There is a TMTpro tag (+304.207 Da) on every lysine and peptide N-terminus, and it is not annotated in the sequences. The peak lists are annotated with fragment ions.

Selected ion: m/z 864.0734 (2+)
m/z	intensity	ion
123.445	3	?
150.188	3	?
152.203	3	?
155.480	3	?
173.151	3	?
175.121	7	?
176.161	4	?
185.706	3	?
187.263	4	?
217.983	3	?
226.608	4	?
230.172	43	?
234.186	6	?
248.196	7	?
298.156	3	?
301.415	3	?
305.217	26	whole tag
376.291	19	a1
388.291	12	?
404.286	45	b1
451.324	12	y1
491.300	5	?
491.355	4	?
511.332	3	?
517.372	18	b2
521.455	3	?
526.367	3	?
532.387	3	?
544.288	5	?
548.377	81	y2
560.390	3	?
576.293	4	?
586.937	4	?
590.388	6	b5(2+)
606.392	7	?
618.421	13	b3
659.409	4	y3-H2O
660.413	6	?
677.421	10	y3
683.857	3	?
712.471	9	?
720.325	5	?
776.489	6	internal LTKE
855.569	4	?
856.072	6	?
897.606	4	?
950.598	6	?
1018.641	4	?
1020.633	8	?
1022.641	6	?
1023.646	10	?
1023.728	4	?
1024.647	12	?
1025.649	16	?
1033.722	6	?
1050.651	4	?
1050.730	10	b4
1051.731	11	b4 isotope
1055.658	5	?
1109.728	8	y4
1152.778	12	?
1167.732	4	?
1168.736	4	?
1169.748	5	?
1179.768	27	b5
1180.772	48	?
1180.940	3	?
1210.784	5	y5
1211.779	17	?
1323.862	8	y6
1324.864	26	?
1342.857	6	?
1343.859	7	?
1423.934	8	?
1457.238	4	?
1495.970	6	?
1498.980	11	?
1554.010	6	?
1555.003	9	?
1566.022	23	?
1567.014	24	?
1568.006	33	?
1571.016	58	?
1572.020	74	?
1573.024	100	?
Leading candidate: VLTKEPK, very high, 99%
Mass error: +8.6 ppm | Explained intensity: 29% | Cleavages seen: 6 of 6 | Neutral mass: 1726.132 Da | Stretches of unproven order: none

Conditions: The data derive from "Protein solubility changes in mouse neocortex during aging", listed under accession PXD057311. Origin (species): Mus musculus. Sample conditions: run type: fraction series; material: neocortex; fraction: basic pH fraction 30. The proteins were cleaved with trypsin. Fragmentation by HCD; spectra measured on Orbitrap Exploris 480.